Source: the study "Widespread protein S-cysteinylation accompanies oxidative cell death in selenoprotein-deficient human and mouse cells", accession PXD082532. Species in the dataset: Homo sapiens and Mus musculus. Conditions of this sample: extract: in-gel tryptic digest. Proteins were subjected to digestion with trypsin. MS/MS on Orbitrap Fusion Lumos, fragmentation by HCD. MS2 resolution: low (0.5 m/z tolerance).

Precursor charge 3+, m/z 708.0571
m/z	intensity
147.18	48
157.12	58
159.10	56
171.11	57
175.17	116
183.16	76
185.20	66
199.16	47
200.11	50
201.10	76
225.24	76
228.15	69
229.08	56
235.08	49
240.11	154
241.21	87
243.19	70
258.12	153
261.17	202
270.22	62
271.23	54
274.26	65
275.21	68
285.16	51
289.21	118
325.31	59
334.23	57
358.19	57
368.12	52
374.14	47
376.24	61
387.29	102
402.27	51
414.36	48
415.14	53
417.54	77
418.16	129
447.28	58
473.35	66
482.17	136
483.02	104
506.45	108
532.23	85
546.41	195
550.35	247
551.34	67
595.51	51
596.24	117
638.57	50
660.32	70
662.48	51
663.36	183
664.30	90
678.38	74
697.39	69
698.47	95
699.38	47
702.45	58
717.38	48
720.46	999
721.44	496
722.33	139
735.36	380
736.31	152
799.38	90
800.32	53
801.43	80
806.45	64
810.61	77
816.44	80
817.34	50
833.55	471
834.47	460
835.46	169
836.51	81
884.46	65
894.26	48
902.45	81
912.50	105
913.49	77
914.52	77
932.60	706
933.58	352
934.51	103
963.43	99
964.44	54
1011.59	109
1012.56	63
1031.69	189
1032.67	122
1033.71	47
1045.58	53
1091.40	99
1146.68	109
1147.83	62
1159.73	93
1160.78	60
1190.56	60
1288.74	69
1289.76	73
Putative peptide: [Acetyl]-VFSSSQGVEQVVLGLYIVR (more likely than not, 65%)
Precursor neutral mass: 2121.149 Da
What each peak is: y1-H2O = 157.12 | y1 = 175.17 | a2 = 261.17 | y2 = 274.26 | b2 = 289.21 | b3-H2O = 358.19 | b3 = 376.24 | y3 = 387.29 | b9++ = 482.17 | b5-H2O = 532.23 | b10++ = 546.41 | y4 = 550.35 | y4 iso1 = 551.34 | b11++ = 596.24 | b6-H2O = 660.32 | y5 = 663.36 | y5 iso1 = 664.30 | b6 = 678.38 | b7-H2O = 717.38 | y6 = 720.46 | y6 iso1 = 721.44 | b7 = 735.36 | b7 iso1 = 736.31 | a8 = 806.45 | y7 = 833.55 | y8 = 932.60 | y8 iso1 = 933.58 | b9 = 963.43 | b9 iso1 = 964.44 | y9 = 1031.69 | y9 iso1 = 1032.67 | b10 = 1091.40 | y10 = 1159.73 | y10 iso1 = 1160.78 | b11 = 1190.56 | y11 = 1288.74 | b12 = 1289.76